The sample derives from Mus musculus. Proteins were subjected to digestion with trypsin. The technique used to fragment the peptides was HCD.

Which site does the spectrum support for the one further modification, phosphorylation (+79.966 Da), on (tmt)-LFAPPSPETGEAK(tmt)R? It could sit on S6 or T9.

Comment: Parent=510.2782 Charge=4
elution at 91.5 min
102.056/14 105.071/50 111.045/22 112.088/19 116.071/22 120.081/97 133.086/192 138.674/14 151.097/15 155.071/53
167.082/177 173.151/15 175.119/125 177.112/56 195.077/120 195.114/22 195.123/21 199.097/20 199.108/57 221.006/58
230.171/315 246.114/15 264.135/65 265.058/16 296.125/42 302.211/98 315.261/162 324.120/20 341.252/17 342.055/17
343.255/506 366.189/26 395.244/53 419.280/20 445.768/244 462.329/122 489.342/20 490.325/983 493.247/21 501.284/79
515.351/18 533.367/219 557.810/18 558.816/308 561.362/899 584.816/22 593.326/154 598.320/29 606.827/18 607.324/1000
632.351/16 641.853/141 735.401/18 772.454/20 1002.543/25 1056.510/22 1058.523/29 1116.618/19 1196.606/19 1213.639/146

It is S6, and not T9, that fits y6++ at 445.768, y8++ at 558.816 and y8 at 1116.618. Modified at S6: (tmt)-LFAPPS(ph)PETGEAK(tmt)R.

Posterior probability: 99%
Explained peaks: 102.056 (immonium E) | 112.088 (immonium R-NH3) | 120.081 (immonium F) | 175.119 (y1) | 195.114 (internal PP) | 230.171 (tag ion) | 265.058 (internal PS(ph)) | 302.211 (y3++) | 315.261 (a1) | 343.255 (b1) | 395.244 (y5++) | 445.768 (y6++) | 462.329 (a2) | 490.325 (b2) | 493.247 (y11+++) | 501.284 (y7-H2O++) | 515.351 (y2-NH3) | 533.367 (a3) | 558.816 (y8++) | 561.362 (b3) | 593.326 (y9-H3PO4++) | 641.853 (y10-H3PO4++) | 772.454 (y5-NH3) | 1002.543 (y7-NH3) | 1116.618 (y8)